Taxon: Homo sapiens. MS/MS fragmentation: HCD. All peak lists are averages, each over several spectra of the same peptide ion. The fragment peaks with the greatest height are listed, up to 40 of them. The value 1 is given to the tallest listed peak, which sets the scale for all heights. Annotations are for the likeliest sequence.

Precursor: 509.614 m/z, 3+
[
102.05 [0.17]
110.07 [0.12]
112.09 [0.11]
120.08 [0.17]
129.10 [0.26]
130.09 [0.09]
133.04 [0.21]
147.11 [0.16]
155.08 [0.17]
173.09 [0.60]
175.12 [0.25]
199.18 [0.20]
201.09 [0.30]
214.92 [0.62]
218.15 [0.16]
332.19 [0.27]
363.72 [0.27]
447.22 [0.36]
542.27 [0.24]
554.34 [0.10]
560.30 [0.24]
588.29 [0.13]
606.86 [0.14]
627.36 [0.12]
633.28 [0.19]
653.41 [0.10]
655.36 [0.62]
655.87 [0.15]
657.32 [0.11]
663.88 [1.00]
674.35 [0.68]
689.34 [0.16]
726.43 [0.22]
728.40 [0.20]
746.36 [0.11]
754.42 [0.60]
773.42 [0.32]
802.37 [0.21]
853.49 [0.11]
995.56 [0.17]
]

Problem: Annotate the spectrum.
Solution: 102.05 imm E; 112.09 imm R-NH3; 129.10 y1-H2O; 130.09 y1-NH3; 147.11 y1; 173.09 a2; 201.09 b2; 218.15 y2; 332.19 y3; 447.22 y4; 542.27 b5; 560.30 y5; 606.86 y11^2+; 627.36 a6; 655.36 b6; 657.32 y6-NH3; 663.88 y12^2+; 674.35 y6; 726.43 a7; 728.40 y13^2+; 754.42 b7; 773.42 y7; 853.49 b8

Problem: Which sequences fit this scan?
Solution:
1. AENARLVVNIDNAK | 99%

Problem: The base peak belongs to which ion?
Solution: mz=663.88; ion=y12^2+; description=the last 12 residues (NARLVVNIDNAK), charge 2+